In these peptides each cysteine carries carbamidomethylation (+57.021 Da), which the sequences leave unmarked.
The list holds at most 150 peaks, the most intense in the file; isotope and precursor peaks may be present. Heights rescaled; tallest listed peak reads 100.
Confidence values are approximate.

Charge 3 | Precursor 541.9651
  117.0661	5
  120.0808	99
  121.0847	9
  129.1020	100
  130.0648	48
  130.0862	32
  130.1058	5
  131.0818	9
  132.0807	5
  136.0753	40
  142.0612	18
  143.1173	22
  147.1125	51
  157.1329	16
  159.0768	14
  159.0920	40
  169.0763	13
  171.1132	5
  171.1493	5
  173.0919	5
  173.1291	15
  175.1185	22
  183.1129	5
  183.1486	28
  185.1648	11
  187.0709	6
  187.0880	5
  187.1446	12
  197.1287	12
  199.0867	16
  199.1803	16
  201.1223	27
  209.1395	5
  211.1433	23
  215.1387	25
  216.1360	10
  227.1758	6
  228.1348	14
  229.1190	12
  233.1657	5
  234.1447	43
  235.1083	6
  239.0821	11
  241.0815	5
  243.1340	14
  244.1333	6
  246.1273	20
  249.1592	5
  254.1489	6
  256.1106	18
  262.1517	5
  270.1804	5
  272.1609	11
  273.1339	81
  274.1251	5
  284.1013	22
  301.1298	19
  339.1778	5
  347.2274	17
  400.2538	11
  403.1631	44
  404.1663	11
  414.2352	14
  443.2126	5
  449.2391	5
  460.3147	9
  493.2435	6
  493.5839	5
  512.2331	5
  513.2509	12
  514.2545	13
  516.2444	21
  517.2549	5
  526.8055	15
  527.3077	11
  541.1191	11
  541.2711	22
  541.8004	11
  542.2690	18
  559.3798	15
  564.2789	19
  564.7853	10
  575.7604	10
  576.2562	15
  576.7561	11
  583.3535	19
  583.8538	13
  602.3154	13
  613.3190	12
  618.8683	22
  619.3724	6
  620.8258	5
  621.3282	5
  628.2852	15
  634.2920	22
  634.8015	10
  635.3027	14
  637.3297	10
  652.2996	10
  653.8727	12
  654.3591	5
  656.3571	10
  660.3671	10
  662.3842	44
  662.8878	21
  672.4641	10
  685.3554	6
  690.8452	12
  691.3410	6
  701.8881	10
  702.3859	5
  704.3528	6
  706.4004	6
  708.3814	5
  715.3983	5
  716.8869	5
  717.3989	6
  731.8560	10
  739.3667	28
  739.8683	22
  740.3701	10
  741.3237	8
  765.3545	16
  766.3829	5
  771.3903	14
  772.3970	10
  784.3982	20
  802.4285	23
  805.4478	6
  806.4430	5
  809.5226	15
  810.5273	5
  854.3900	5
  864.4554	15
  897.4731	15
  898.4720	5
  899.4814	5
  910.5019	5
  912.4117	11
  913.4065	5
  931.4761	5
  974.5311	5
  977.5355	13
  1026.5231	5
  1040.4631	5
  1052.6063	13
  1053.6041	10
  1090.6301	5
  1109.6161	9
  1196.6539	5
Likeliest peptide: NWSALNEHIVLLSK
Confidence: 0.99
Close rivals: none close
Elemental formula: C74H118N20O21
Precursor error: -2.8 ppm
Bond coverage: 11 of 13
Protein's organism: Nasonia vitripennis
Peak labels:
- 147.11: y1+
- 234.14: y2+
- 347.23: y3+
- 460.31: y4+
- 559.38: y5+
- 672.46: y6+
- 809.52: y7+
- 1052.61: y9+
- 526.81: y9++
- 583.35: y10++
- 618.87: y11++
- 662.38: y12++
- 301.13: b2+
- 129.10: y1-H2O+
- 130.09: y1-NH3+
- 216.14: y2-H2O+
- 653.87: y12-NH3++
- 284.10: b2-NH3+
- 273.13: a2+
- 254.15: int SAL-H2O
- 272.16: int SAL
- 159.09: immonium W
- 130.11: y1-H2O+ iso1
- 527.31: y9++ iso1
- 583.85: y10++ iso1
- 619.37: y11++ iso1
- 662.89: y12++ iso1
- 810.53: y7+ iso1
- 1053.60: y9+ iso1

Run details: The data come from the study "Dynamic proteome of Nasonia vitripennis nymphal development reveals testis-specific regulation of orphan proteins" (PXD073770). This one is from Nasonia vitripennis. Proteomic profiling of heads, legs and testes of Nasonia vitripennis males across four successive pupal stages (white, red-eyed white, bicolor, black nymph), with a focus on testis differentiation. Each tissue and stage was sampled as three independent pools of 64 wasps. Digested with trypsin. Spectra were acquired on Q Exactive HF.